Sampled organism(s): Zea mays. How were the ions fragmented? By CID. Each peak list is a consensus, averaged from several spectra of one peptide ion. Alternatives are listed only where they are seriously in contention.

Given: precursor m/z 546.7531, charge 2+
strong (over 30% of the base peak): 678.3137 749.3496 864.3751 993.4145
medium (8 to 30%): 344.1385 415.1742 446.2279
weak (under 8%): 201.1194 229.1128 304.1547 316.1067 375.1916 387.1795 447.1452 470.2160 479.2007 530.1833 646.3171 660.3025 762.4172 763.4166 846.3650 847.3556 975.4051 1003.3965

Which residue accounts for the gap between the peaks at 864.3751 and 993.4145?
Between the peaks lies a gap of 129.0394, matching glutamate (E), for which the residue mass is 129.0426.

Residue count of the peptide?
A total of 10 residues.

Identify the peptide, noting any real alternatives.
* VEDAMTAAER	high, 99%

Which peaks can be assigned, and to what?
a2	201.1194
b2	229.1128
y2	304.1547
int. EDA	316.1067
b3	344.1385
y3	375.1916
a4	387.1795
b4	415.1742
y4	446.2279
int. EDAM	447.1452
y6-H2O	660.3025
y6	678.3137
y7	749.3496
y8-H2O	846.3650
y8-NH3	847.3556
y8	864.3751
y9-H2O	975.4051
y9	993.4145

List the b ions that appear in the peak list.
b2, b3 and b4.

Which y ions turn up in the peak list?
y2, y3, y4, y6, y7, y8 and y9.

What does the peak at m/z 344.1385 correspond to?
The peak at m/z 344.1385 is the ion b3, which here means the first 3 residues (VED), charge 1+.